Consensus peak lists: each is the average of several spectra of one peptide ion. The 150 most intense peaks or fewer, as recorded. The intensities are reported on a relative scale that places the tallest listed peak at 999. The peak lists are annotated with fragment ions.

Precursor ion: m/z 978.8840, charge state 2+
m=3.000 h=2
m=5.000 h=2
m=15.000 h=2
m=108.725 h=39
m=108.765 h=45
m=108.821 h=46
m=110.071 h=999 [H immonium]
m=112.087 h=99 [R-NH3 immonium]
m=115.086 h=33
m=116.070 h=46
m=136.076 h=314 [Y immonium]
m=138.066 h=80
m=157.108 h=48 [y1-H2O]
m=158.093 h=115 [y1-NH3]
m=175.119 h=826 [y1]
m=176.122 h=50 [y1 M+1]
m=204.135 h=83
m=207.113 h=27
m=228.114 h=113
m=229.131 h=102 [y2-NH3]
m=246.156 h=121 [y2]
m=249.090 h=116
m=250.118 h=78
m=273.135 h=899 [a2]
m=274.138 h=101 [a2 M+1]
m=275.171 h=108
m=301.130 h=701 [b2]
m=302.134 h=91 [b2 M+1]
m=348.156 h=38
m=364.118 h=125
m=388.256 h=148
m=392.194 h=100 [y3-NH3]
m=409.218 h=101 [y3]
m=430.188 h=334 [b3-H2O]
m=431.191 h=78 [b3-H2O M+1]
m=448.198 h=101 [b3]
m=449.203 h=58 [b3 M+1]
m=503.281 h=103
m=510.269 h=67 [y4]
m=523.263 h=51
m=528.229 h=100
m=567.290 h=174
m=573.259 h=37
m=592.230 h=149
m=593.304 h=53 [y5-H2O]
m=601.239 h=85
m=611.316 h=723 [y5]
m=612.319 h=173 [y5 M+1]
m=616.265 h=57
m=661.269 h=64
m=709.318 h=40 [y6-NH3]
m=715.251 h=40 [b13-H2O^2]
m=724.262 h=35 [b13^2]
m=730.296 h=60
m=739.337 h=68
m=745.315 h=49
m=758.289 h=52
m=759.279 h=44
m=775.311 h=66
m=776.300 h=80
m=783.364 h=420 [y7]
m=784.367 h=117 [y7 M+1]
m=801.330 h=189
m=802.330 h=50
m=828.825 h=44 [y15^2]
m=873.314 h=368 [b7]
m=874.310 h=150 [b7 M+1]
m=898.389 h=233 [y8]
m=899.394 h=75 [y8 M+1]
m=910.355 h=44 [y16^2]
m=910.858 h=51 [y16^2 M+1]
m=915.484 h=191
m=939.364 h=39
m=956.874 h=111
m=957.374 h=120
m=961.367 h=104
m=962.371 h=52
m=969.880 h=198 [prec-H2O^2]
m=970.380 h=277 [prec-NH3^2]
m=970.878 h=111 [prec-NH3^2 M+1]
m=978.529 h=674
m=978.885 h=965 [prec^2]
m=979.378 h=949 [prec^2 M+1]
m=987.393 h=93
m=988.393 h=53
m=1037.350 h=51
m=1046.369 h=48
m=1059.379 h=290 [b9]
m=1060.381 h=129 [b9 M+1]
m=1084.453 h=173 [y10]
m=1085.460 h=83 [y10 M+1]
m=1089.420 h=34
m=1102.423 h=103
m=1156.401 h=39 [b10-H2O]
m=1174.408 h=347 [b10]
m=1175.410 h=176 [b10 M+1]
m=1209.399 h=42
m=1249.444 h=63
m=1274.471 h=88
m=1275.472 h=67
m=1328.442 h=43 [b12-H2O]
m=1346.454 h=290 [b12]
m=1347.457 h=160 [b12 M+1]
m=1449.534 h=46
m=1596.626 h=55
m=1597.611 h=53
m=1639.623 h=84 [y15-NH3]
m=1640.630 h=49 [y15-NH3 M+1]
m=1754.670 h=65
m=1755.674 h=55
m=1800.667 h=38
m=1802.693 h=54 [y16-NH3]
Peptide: HYFSSNDADDGDTTYAR and a sodium ion in place of a proton (+21.982 Da), position not fixed by the fragments, probability 99%
Protein match: Putative outer membrane porin protein NmpC (nmpC, P21420)
Location: 44-60
Organism: Escherichia coli

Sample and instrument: This one is from Escherichia coli. Peptide fragmentation: HCD.